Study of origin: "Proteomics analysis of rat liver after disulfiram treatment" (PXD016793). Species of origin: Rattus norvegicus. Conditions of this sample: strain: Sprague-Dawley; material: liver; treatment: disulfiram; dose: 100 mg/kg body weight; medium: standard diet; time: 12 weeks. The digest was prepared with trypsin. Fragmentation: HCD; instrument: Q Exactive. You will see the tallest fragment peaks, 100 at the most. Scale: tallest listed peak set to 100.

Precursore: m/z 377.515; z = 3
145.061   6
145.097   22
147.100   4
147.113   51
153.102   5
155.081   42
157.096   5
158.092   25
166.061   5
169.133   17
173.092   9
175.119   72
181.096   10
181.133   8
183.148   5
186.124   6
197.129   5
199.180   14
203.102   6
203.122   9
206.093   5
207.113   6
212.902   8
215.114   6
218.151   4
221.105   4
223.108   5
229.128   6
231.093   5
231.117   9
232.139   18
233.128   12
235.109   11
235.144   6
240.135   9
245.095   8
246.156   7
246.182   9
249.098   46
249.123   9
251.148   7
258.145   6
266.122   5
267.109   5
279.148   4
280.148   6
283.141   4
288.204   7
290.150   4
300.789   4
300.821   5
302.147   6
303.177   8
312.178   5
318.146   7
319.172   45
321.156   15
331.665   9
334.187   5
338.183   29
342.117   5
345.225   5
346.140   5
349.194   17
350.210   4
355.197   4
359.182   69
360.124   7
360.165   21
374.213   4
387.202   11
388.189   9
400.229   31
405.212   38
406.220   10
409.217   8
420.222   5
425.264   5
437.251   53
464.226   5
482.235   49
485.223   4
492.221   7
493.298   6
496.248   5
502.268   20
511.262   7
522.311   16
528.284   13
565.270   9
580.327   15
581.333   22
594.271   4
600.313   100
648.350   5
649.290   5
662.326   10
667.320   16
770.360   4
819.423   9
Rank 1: KEFPM(+15.99)YSGR
Chance of being right: 99%
Bonds covered: 7 of 8 | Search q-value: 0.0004 | Protein match: All-trans-retinol 13,14-reductase (Retsat, Q8VHE9) | Protein positions: 164-172 | Organism: Rattus norvegicus | Stretches of unproven order: K1-E2
Annotation: 175.119 [y1] | 232.139 [y2] | 319.172 [y3] | 482.235 [y4] | 258.145 [b2] | 405.212 [b3] | 502.268 [b4] | 158.092 [y1-NH3] | 215.114 [y2-NH3] | 302.147 [y3-NH3] | 464.226 [y4-H2O] | 565.270 [y5-CH4SO] | 662.326 [y6-CH4SO] | 240.135 [b2-H2O] | 387.202 [b3-H2O] | 388.189 [b3-NH3]